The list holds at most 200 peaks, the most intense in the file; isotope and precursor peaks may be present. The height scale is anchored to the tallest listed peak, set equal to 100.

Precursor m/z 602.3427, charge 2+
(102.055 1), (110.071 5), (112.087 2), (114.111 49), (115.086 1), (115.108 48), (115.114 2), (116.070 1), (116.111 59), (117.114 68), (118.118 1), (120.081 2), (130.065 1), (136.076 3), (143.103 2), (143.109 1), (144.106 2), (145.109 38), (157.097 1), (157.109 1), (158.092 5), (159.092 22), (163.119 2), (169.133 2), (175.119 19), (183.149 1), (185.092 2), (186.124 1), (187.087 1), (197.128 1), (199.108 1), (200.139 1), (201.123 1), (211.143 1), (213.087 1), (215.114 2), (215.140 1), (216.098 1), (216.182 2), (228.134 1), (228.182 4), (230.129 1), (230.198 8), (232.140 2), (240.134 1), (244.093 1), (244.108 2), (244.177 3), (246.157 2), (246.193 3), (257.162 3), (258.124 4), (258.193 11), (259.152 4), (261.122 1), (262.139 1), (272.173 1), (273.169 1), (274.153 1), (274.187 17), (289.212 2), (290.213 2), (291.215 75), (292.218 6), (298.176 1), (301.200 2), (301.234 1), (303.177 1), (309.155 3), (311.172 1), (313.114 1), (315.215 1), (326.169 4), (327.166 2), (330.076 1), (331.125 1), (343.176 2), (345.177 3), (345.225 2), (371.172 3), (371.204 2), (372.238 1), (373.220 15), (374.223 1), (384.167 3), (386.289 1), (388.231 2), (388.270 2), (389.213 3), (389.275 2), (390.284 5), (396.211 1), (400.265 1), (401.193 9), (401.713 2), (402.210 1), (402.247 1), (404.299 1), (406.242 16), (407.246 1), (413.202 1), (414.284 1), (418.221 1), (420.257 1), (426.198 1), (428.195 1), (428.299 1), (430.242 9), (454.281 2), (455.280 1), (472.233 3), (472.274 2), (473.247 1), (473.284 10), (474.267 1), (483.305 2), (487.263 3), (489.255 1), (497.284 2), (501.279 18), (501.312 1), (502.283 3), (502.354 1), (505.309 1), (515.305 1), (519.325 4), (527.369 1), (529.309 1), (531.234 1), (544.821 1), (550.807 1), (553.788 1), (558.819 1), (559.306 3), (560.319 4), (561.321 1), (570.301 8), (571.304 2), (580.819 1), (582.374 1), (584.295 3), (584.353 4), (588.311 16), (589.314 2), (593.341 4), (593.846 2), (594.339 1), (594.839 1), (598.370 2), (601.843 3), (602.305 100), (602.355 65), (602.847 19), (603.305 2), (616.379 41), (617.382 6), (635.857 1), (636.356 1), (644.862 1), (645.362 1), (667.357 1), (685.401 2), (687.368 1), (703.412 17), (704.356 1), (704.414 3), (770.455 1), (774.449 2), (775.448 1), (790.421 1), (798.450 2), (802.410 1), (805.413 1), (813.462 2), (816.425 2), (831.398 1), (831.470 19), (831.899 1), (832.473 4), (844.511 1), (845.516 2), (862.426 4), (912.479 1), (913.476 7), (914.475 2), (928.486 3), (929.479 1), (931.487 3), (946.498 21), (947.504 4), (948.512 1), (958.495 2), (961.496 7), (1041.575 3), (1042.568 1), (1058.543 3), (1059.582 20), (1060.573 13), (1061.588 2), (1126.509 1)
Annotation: 291.215 (y1), 406.242 (y2), 519.325 (y3), 616.379 (y4), 703.412 (y5), 774.449 (y6), 831.470 (y7), 946.498 (y8), 258.193 (b1), 373.220 (b2), 430.242 (b3), 501.279 (b4), 588.311 (b5), 798.450 (b7), 913.476 (b8), 274.187 (y1-NH3), 388.231 (y2-H2O), 389.213 (y2-NH3), 501.312 (y3-H2O), 598.370 (y4-H2O), 685.401 (y5-H2O), 813.462 (y7-H2O), 928.486 (y8-H2O), 570.301 (b5-H2O), 667.357 (b6-H2O), 230.198 (a1), 345.225 (a2), 402.247 (a3), 473.284 (a4), 560.319 (a5), 770.455 (a7), 593.341 (prec-H2O²⁺), 157.097 (int(SP-CO)), 183.149 (int(PL-CO)), 185.092 (int(SP)), 211.143 (int(PL)), 216.098 (int(GAS)), 244.093 (int(DGA)), 298.176 (int(SPL)), 326.169 (int(PLD)), 331.125 (int(DGAS)), 413.202 (int(SPLD)), 145.109 (tag ion), 114.111 (reporter ion), 115.108 (reporter ion), 115.114 (reporter ion), 116.111 (reporter ion), 117.114 (reporter ion), 118.118 (reporter ion+i), 292.218 (y1+i), 374.223 (b2+i), 407.246 (y2+i), 502.283 (b4+i), 561.321 (a5+i), 571.304 (b5-H2O+i), 589.314 (b5+i), 593.846 (prec-H2O²⁺+i), 617.382 (y4+i), 704.414 (y5+i), 775.448 (y6+i), 832.473 (y7+i), 914.475 (b8+i), 947.504 (y8+i), 948.512 (y8+2i)
What it could be: {"(+144.10)-IDGASPLDK(+144.10)": "high, 99%"}
Mods: an iTRAQ 4-plex tag on the N-terminus and an iTRAQ 4-plex tag on K9
Mass error: -3.5 ppm
Explained intensity: 57%
Species: Mus musculus
Order not shown by the fragments: none

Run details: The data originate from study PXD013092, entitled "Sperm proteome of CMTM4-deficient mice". The analysed material came from Mus musculus. Experimental condition: material: sperm; itraq mix: Cmtm4 knockout and wild type. Digestion protease: trypsin. Recorded on Q Exactive.